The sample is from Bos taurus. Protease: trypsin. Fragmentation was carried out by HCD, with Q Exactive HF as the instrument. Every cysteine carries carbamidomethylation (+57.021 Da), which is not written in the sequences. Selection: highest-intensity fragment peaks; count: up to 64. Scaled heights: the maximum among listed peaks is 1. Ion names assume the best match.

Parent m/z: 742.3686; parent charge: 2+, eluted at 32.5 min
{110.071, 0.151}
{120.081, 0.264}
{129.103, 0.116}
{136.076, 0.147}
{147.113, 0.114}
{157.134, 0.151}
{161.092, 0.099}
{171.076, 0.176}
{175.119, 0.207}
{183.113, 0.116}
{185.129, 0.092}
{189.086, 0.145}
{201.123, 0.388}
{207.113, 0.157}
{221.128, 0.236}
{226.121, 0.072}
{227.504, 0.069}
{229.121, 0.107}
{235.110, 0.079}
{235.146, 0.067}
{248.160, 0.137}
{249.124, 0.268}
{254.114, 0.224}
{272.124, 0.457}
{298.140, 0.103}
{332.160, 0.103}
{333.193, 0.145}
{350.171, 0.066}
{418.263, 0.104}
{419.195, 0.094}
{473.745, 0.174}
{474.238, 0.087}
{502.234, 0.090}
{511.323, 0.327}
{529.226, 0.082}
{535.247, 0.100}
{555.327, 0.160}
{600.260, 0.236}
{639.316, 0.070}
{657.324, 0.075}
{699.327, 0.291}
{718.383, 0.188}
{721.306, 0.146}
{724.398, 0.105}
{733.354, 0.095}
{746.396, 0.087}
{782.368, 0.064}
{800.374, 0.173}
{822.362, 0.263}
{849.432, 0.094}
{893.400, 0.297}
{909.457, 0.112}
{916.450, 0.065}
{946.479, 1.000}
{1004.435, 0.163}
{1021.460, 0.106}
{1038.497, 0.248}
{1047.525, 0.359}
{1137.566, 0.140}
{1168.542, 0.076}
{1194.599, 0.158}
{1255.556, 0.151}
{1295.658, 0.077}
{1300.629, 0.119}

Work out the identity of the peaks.
147.113 -> y1 +K; 248.160 -> y2 +T; 418.263 -> y4 +AV; 555.327 -> y5 +H; 718.383 -> y6 +Y; 849.432 -> y7 +M; 946.479 -> y8 +P; 473.745 -> y8++; 1047.525 -> y9 +T; 1194.599 -> y10 +F; 1295.658 -> y11 +T; 189.086 -> b2 +ST; 129.103 -> y1-H2O; 639.316 -> y11-H2O++; 171.076 -> b2-H2O; 272.124 -> b3-H2O; 419.195 -> b4-H2O; 161.092 -> a2; 733.354 -> parent-H2O++; 183.113 -> int VT-H2O; 201.123 -> int VT; 221.128 -> int TF-CO; 249.124 -> int TF; 332.160 -> int TTF-H2O; 350.171 -> int TTF; 529.226 -> int PMYH; 600.260 -> int PMYHA; 699.327 -> int PMYHAV; 110.071 -> immonium H; 120.081 -> immonium F; 136.076 -> immonium Y

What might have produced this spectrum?
STTFTPMYHAVTK - near certain, 99%

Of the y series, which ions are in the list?
y1, y2, y4, y5, y6, y7, y8, y9, y10 and y11.

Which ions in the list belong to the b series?
b2.